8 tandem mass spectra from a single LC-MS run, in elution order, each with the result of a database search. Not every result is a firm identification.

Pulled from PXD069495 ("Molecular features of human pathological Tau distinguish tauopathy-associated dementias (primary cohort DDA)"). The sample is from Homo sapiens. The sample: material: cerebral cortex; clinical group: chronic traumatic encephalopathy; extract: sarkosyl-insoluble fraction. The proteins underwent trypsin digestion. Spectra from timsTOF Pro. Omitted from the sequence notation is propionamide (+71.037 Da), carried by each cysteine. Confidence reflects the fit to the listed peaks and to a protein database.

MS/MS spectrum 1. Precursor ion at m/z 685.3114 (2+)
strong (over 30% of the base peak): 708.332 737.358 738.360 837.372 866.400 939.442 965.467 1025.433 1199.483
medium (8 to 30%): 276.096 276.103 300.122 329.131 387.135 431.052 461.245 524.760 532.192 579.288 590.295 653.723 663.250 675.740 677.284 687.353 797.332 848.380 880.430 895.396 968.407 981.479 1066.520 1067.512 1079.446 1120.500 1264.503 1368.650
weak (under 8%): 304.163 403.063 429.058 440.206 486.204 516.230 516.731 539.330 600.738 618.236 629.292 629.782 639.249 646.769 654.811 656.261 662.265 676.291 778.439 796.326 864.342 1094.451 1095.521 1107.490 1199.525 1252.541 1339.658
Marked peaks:
* 461.245 = y4
* 590.295 = y5
* 737.358 = y6
* 866.400 = y7
* 965.467 = y8
* 1066.520 = y9
* 1094.451 = b9
* 848.380 = y7-H2O
* 524.760 = y9-H2O²⁺
* 387.135 = b3-H2O
* 486.204 = b4-H2O
* 276.103 = a2
* 676.291 = precursor-H2O²⁺
Likeliest peptide: ECTVEFEGQTR (confidence 0.99)
Likely also present: ATCGMEEEQFR (2+), giving y4 579.288, y5 708.332, y6 837.372, y8 1025.433, y9 1199.483

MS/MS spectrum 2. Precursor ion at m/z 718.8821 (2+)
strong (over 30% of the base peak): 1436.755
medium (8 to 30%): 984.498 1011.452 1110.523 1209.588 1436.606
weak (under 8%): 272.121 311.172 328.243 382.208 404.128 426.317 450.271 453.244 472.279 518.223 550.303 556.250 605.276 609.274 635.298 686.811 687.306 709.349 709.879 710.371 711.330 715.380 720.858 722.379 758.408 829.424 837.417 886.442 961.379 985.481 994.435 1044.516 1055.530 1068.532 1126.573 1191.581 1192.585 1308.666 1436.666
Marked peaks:
* 450.271 = y4
* 722.379 = y7
* 837.417 = y8
* 1011.452 = y9
* 1110.523 = y10
* 1209.588 = y11
* 1308.666 = y12
* 715.380 = b6
* 829.424 = b7
* 886.442 = b8
* 1044.516 = b10
* 1191.581 = b11
* 994.435 = y9-NH3
* 709.879 = precursor-H2O²⁺
* 710.371 = precursor-NH3²⁺
* 1436.755 = precursor
Likeliest peptide: KVVVCDNGTGFVK (confidence 0.99)

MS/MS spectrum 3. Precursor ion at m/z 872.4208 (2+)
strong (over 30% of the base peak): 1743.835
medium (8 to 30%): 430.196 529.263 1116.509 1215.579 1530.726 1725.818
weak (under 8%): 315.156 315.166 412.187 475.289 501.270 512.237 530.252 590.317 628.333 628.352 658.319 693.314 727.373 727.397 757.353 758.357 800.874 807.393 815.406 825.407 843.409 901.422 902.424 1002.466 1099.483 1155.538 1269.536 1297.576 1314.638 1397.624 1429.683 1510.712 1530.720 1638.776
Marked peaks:
* 475.289 = y5
* 590.317 = y6
* 727.373 = y7
* 901.422 = y8
* 1002.466 = y9
* 1116.509 = y10
* 1215.579 = y11
* 1314.638 = y12
* 1429.683 = y13
* 1530.720 = y14
* 815.406 = y15²⁺
* 315.166 = b3
* 430.196 = b4
* 529.263 = b5
* 628.333 = b6
* 843.409 = b8
* 1269.536 = b11
* 1397.624 = b13
* 1510.712 = b14
* 1099.483 = y10-NH3
* 757.353 = y14-NH3²⁺
* 412.187 = b4-H2O
* 512.237 = b5-NH3
* 825.407 = b8-H2O
* 501.270 = a5
* 1743.835 = precursor
Likeliest peptide: NVTDVVNTCHDAGISK (confidence 0.99)

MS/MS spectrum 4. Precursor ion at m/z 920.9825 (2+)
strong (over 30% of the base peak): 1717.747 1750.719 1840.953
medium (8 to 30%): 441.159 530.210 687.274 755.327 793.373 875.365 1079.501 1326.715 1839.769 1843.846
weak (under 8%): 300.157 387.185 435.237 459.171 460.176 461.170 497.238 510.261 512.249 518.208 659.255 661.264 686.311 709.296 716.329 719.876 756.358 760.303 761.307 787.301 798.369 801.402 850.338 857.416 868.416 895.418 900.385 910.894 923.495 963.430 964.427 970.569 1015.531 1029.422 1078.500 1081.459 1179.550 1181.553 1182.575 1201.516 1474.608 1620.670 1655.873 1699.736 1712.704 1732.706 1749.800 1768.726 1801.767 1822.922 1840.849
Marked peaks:
* 435.237 = y3
* 801.402 = y6
* 1015.531 = y8
* 1326.715 = y11
* 300.157 = b3
* 387.185 = b4
* 497.238 = b5-H2O
* 1840.953 = precursor
Likeliest peptide: GELSQPTLTIQTHPYR (confidence 0.90)

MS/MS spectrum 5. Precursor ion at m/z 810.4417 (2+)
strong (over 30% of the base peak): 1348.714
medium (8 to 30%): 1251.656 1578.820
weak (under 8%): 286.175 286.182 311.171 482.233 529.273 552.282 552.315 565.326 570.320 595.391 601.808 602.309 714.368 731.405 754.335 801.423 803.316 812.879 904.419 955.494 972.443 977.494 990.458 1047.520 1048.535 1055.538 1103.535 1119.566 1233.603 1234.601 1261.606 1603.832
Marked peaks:
* 1251.656 = y11
* 1348.714 = b13
* 714.368 = b14-H2O²⁺
* 801.423 = precursor-H2O²⁺
Likeliest peptide: VTAPCTPLRGPPSPR (confidence 0.60)

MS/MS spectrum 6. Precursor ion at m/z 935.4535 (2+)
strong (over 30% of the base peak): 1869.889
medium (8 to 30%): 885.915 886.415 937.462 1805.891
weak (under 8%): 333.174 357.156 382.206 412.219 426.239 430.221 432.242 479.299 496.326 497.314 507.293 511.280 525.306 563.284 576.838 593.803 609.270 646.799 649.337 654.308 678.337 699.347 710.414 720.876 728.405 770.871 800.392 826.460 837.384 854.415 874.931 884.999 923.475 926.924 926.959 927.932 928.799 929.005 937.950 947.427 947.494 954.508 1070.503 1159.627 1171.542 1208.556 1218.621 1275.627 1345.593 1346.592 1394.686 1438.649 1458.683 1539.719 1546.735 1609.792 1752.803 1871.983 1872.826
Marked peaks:
* 333.174 = y3
* 432.242 = y4
* 563.284 = y5
* 923.475 = y8
* 1070.503 = y9
* 1171.542 = y10
* 1345.593 = y11
* 1458.683 = y12
* 837.384 = y14²⁺
* 885.915 = y15²⁺
* 412.219 = b4
* 525.306 = b5
* 699.347 = b6
* 800.392 = b7
* 947.427 = b8
* 1208.556 = b10
* 1438.649 = b12
* 1752.803 = y15-H2O
* 507.293 = b5-H2O
* 926.924 = precursor-NH3²⁺
* 1869.889 = precursor
* 886.415 = y15²⁺+i
Likeliest peptide: VPQSICTM(+15.99)FNVMVDAK (confidence 0.99)

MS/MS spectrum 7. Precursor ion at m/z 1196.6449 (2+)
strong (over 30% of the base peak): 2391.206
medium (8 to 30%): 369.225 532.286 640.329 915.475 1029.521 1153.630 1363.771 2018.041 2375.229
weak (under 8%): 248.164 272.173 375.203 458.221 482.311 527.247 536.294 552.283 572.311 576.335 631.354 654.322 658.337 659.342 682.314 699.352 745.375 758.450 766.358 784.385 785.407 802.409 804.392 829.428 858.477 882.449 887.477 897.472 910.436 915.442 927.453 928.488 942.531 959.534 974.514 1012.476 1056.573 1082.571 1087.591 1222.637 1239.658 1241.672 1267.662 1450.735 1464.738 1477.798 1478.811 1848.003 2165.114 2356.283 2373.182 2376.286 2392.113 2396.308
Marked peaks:
* 248.164 = y2
* 576.335 = y5
* 2018.041 = y17
* 2165.114 = y18
* 375.203 = b3
* 887.477 = y15-H2O²⁺
Likeliest peptide: NLFPENLVQACFQQIQTVTK (confidence 0.60)

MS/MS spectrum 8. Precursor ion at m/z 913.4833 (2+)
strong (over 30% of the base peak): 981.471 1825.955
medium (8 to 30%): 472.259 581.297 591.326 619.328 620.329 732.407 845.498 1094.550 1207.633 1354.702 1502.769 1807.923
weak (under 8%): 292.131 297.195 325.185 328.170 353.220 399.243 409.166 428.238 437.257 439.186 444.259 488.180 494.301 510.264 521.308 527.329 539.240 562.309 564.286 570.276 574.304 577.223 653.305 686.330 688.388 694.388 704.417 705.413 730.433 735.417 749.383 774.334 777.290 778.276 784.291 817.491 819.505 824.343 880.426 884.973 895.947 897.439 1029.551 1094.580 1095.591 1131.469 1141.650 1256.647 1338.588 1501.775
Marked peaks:
* 494.301 = y4
* 981.471 = y8
* 1094.550 = y9
* 1207.633 = y10
* 1354.702 = y11
* 1501.775 = y12
* 884.973 = y15²⁺
* 325.185 = b4
* 472.259 = b5
* 619.328 = b6
* 732.407 = b7
* 845.498 = b8
* 444.259 = a5
* 591.326 = a6
* 704.417 = a7
* 817.491 = a8
* 1825.955 = precursor
* 488.180 = internal-PCTD
* 521.308 = internal-LFFI
Likeliest peptide: GPGLFFILPCTDSFIK (confidence 0.90)